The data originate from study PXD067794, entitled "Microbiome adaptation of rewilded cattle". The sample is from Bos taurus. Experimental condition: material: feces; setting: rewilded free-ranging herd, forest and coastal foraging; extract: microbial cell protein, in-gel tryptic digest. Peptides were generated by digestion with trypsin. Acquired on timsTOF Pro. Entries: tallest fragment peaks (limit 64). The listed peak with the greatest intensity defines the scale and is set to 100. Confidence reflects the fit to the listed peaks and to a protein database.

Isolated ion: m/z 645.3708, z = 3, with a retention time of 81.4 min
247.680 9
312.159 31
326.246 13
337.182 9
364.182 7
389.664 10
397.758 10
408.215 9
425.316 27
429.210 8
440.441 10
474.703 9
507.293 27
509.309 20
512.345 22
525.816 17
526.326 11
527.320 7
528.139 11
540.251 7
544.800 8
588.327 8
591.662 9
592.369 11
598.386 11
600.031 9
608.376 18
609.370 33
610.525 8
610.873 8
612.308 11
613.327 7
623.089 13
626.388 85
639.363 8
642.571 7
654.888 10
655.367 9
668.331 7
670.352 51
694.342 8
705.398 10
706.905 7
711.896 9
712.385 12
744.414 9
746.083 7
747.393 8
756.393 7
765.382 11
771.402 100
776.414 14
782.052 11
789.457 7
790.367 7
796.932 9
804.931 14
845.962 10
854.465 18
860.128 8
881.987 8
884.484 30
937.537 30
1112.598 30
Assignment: LLVVSNPVDILTYVAW[+3.9949]K 0.45; else LIVVSNPVDILTYVAW[+3.9949]K 0.45
Leucine and isoleucine cannot be told apart here.
Labelled peaks, taking the likeliest candidate:
| m/z | ion |
|---|---|
| 337.18 | y2 |
| 507.29 | y4 |
| 670.35 | y5 |
| 771.40 | y6 |
| 884.48 | y7 |
| 1112.60 | y9 |
| 711.90 | y12++ |
| 804.93 | y14++ |
| 854.47 | y15++ |
| 326.25 | b3 |
| 425.32 | b4 |
| 512.35 | b5 |
| 626.39 | b6 |
| 937.54 | b9 |
| 845.96 | y15-NH3++ |
| 608.38 | b6-H2O |
| 609.37 | b6-NH3 |
| 639.36 | p-H2O+++ |